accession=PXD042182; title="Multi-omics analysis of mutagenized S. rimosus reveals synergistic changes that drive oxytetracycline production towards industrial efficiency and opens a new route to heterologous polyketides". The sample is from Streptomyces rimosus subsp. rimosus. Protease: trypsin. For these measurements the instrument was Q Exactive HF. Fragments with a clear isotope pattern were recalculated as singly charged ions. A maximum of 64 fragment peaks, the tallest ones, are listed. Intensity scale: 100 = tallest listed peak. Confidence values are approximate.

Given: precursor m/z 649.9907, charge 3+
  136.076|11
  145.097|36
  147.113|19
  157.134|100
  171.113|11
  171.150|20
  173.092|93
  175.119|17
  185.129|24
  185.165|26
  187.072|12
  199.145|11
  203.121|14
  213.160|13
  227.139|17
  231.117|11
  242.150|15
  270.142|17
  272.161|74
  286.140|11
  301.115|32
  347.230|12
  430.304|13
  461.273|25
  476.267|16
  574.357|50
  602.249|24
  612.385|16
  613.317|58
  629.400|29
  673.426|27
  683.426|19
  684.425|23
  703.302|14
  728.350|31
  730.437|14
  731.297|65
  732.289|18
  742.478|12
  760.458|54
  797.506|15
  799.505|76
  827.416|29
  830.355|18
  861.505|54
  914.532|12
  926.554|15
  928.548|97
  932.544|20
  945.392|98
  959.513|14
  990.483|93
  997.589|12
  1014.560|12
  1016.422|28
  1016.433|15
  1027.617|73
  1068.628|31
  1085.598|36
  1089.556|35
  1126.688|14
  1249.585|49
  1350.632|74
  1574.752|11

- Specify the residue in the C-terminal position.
  Lysine, symbol K.

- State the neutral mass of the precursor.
  It comes to 1946.950 Da, via (m/z − 1.00728) × 3.

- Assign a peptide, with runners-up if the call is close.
  SDRQDEVDAATSVINSLK
Reliability: 99%
Runners-up: none close

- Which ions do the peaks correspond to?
  b8 945.392
b6 731.297
y7 760.458
y8 861.505
y5 574.357
y6 673.426
y4 461.273
b5 602.249
y9 932.544
y1 147.113
b9 1016.433
a6 703.302
y3 347.230
y9-H2O 914.532
internal VDA 286.140

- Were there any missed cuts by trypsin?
  1, located after R3.

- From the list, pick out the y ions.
  y1, y3, y4, y5, y6, y7, y8 and y9.

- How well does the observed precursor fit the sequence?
  The calculated m/z is 649.9921, so the error is -2.2 ppm.